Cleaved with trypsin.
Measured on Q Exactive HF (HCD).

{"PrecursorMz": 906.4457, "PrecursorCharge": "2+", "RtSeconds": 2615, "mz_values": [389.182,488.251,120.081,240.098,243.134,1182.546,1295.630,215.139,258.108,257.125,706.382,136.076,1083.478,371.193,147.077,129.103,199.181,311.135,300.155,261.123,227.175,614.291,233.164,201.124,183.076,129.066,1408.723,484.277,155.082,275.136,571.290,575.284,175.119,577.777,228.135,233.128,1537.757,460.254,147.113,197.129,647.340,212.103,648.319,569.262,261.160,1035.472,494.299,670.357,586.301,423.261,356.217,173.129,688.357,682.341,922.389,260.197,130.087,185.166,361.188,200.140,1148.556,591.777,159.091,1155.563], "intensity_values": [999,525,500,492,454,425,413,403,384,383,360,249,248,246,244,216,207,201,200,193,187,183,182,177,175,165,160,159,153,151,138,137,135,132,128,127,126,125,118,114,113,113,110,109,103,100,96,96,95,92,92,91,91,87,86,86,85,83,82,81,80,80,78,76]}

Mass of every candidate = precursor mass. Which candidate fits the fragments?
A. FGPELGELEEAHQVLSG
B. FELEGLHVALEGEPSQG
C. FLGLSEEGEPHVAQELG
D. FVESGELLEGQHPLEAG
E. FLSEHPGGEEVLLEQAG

E, namely FLSEHPGGEEVLLEQAG.

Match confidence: confident, 99%
Peak assignments:
  120.081 Imm-F
  129.066 y(2)-H2O
  147.077 y(2)
  212.103 int PGG
  233.164 a(2)
  257.125 y(3)-H2O
  258.108 y(3)-NH3
  261.160 b(2)
  275.136 y(3)
  356.217 int LLE
  371.193 int LEQ
  484.277 int LLEQ
  569.262 int PGGEEV
  586.301 a(5)
  591.777 b(11)²⁺
  614.291 b(5)
  648.319 b(12)²⁺
  1083.478 b(10)
  1182.546 b(11)
  1295.630 b(12)
  1408.723 b(13)
  1537.757 b(14)